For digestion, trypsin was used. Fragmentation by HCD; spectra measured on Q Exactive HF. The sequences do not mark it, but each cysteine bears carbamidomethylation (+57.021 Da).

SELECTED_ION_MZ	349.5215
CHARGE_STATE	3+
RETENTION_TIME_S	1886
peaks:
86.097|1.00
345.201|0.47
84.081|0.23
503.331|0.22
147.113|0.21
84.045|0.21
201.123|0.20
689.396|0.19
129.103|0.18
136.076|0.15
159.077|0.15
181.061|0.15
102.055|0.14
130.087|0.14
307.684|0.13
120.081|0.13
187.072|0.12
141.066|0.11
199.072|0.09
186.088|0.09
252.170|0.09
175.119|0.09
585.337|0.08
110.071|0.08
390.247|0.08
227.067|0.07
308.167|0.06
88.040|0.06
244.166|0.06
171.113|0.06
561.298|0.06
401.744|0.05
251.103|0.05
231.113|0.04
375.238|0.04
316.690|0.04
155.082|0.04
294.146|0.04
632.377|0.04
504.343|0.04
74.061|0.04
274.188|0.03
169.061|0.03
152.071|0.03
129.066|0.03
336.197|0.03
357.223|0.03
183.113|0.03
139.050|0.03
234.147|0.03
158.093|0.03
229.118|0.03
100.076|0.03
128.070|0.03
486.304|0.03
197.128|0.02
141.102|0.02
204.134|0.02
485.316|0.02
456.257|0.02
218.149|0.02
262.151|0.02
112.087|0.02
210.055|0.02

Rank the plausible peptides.
EDLGEIRSK (prob. 0.99)

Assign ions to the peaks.
y1^2 (74.061), imm. E-H2O (84.045), imm. K-NH3 (84.081), imm. L/I (86.097), imm. D (88.040), a1 (102.055), imm. R-NH3 (112.087), y1-H2O (129.103), y1-NH3 (130.087), y1 (147.113), internal-GE-CO (159.077), internal-GE-H2O (169.061), internal-LG (171.113), internal-GE (187.072), internal-DL-CO (201.123), b2-H2O (227.067), internal-DL (229.118), y2 (234.147), y4^2 (252.170), y5-H2O^2 (307.684), y5^2 (316.690), y6-H2O^2 (336.197), y6^2 (345.201), internal-IRS (357.223), y3 (390.247), y7^2 (401.744), internal-GEIR (456.257), y4-H2O (485.316), y4-NH3 (486.304), y4 (503.331), y5 (632.377), y6 (689.396)

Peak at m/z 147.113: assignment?
The signal at m/z 147.113 corresponds to y1, namely the last residue (K), charge 1+.

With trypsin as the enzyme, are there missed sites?
1, on the C-terminal side of R7.